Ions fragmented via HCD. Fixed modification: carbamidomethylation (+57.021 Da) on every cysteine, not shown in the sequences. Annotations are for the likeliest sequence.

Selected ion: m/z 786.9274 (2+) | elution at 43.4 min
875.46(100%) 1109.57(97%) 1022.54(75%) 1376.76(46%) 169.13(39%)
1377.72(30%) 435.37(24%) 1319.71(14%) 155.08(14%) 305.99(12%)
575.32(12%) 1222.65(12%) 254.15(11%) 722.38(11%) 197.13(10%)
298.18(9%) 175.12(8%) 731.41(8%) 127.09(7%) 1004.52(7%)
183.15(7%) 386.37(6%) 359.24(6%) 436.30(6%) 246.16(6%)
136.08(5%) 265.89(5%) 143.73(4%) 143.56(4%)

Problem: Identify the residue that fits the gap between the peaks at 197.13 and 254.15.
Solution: Taking the difference yields 57.02, in agreement with glycine (G), residue mass 57.02.

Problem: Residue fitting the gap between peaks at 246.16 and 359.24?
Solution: The spacing of 113.08 matches leucine or isoleucine (L/I), whose residue mass is 113.08.

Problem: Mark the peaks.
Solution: 175.12 [y1+ +R], 246.16 [y2+ +A], 359.24 [y3+ +L], 575.32 [y5+ +SE], 731.41 [y7+ +GV], 875.46 [y9+ +SG], 1022.54 [y10+ +F], 1109.57 [y11+ +S], 1222.65 [y12+ +L], 1319.71 [y13+ +P], 197.13 [b2+ +PV], 254.15 [b3+ +G], 1004.52 [y10-H2O+], 169.13 [a2+], 127.09 [internal GP-CO], 155.08 [internal GP], 298.18 [internal PLS]

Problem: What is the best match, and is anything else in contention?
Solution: PVGPLSFSGGVSELAR 0.99

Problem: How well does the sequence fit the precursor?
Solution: m/z (calc) = 786.9227; error = +6.0 ppm.

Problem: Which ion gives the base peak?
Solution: The ion observed at m/z 875.46 is y9+. It represents the last 9 residues (SGGVSELAR), charge 1+.

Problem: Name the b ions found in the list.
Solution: b2 and b3.

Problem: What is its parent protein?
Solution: DmX-like protein 1 (DMXL1, Q9Y485), residues 712 to 727.